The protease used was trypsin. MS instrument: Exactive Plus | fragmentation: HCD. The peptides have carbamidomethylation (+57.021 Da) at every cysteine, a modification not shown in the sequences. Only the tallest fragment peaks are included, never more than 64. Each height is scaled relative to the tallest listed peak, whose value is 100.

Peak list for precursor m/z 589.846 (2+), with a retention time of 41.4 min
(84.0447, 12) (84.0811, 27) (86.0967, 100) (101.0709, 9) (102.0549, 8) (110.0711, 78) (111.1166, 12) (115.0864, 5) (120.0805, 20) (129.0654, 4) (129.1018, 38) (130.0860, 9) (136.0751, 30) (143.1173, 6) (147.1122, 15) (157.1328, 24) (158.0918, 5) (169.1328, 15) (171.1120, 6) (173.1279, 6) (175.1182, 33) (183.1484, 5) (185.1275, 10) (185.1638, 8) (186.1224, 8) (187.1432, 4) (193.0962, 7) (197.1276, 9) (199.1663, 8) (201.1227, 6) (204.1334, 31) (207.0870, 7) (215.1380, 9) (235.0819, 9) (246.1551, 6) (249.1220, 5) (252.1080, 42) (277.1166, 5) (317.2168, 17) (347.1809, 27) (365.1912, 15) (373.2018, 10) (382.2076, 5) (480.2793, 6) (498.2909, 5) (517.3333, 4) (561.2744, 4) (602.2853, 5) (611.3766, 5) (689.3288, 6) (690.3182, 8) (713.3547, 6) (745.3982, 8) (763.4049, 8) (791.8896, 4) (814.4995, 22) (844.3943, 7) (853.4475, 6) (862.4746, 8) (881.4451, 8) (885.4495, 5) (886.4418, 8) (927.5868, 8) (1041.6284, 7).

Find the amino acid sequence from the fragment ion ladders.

The precursor sits at m/z 589.846 with charge 2+, so the neutral mass is 1177.677 Da.

Stepping through the y ions from the C-terminus, beginning from water plus a proton (19.018):
y1 147.1122: +128.0944 = K
y2 204.1334: +57.0212 = G
y3 317.2168: +113.0834 = L/I
y5 517.3333: +200.1165 = a gap that may be L/I + S, or T + V (this step gives no order)
y ion 814.4995: +297.1662 = a stretch of undetermined residues
y ion 927.5868: +113.0873 = L/I
y ion 1041.6284: +114.0416 = N
Mass difference, last y ion to MH+: 137.06 = H

b ions read from the N-terminal end; the starting point is a proton (1.007):
b2 252.1080: +251.1007 = a gap that may be H + N (this step gives no order)
b3 365.1912: +113.0832 = L/I
b ion 763.4049: +398.2137 = a stretch of undetermined residues
b ion 862.4746: +99.0697 = V
The last b ion falls 298.20 short of MH+ minus water, which corresponds to a stretch of undetermined residues

Joining the ladders at b 763.4049 and y 517.3333: 101.05 = T

What the steps support is HNL<297.1662>TVLGK; they leave the rest open. I and L are not distinguished.

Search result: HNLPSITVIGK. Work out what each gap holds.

Gap 297.1662 -> PSI (297.169)
Peptide mass: 1177.682 Da (calculated).

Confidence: almost certain, 99%
Fragment matches: 84.0811 is imm K-NH3, 86.0967 is imm L/I, 110.0711 is imm H, 129.1018 is y1-H2O, 130.0860 is y1-NH3, 143.1173 is internal IG-CO, 147.1122 is y1, 171.1120 is internal IG, 173.1279 is internal SI-CO, 186.1224 is y2-H2O, 187.1432 is internal IT-CO, 197.1276 is internal IT-H2O, 201.1227 is internal SI, 204.1334 is y2, 215.1380 is internal IT, 235.0819 is b2-NH3, 252.1080 is b2, 317.2168 is y3, 347.1809 is b3-H2O, 365.1912 is b3, 373.2018 is b7-H2O²⁺, 382.2076 is b7²⁺, 498.2909 is internal PSITV, 517.3333 is y5, 611.3766 is internal PSITVI, 745.3982 is b7-H2O, 763.4049 is b7, 814.4995 is y8, 862.4746 is b8, 927.5868 is y9, 1041.6284 is y10